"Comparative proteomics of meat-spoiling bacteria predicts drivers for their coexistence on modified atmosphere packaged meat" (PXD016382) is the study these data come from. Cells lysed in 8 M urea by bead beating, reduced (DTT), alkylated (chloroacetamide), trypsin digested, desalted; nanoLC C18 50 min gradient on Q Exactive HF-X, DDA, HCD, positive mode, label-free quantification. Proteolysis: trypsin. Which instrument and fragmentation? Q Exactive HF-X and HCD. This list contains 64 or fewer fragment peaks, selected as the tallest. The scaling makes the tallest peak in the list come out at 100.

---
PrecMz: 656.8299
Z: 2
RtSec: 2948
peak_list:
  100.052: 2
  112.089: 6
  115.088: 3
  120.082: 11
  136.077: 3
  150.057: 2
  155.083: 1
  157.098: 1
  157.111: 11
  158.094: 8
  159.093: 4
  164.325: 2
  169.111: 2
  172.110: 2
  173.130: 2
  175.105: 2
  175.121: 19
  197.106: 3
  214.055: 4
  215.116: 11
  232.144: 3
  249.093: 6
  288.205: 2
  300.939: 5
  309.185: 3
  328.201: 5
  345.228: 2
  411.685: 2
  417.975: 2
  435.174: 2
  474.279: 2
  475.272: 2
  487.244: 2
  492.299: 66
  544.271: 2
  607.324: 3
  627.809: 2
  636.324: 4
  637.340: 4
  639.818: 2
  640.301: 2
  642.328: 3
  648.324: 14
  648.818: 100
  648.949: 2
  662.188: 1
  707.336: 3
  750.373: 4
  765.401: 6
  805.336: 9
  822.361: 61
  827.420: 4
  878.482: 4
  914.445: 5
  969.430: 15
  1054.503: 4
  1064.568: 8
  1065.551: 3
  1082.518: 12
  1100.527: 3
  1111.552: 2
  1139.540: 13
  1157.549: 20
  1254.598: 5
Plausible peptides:
1) TM[+15.9949]WIQYGELR	confident
Modified residues: oxidation on M2; Chemical formula: C59H89N15O17S; Calculated monoisotopic mass: 1311.6282 Da; Share of listed intensity explained: 31%; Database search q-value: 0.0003; Neutral mass: 1311.645 Da
Peaks accounted for: y1 = 175.121 | y2 = 288.205 | y4 = 474.279 | y5 = 637.340 | y6 = 765.401 | y7 = 878.482 | y8 = 1064.568 | b2 = 249.093 | b3 = 435.174 | y1-H2O = 157.111 | y1-NH3 = 158.094 | b6-NH3 = 822.361 | p-NH3^2 = 648.324 | R-NH3 immonium = 112.089 | Y immonium = 136.077 | W immonium = 159.093
Likely co-fragmented peptide: RGWSGYDFLGR (2+), giving y2 = 232.144 | y3 = 345.228 | b4 = 487.244 | y4 = 492.299 | b5 = 544.271 | y5 = 607.324 | b6 = 707.336 | y7 = 827.420 | y8 = 914.445 | b8 = 969.430 | b9 = 1082.518 | y9 = 1100.527 | b10 = 1139.540 | y10 = 1157.549